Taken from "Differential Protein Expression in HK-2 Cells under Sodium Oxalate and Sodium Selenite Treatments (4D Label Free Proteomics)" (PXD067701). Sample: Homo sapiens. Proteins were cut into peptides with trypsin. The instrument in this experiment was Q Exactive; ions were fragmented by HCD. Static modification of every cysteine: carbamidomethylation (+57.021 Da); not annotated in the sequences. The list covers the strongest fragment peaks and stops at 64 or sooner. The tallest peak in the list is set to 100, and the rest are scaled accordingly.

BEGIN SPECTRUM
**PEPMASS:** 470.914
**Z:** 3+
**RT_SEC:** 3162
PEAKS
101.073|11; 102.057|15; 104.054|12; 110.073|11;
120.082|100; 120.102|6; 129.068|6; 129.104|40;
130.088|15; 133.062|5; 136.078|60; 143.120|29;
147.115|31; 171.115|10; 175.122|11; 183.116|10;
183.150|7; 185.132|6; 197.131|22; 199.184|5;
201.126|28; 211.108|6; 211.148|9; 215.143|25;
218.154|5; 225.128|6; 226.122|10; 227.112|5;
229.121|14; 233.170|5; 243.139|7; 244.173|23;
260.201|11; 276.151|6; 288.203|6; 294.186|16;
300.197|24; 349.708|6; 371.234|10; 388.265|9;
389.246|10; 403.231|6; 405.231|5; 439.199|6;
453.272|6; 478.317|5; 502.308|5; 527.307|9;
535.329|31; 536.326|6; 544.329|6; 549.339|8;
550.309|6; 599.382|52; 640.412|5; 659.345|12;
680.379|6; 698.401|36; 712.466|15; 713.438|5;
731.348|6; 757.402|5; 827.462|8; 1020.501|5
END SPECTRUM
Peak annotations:
147.115 y1 +K
294.186 y2 +F
549.339 y5 +AAL
680.379 y6 +M
1020.501 y9 +PDQ
731.348 b6
129.104 y1-H2O
130.088 y1-NH3
101.073 imm(Q)
104.054 imm(M)
120.082 imm(F)
Rank 1: FDKPDQMAALFK (prob. 0.70); alternatively something else (prob. 0.30)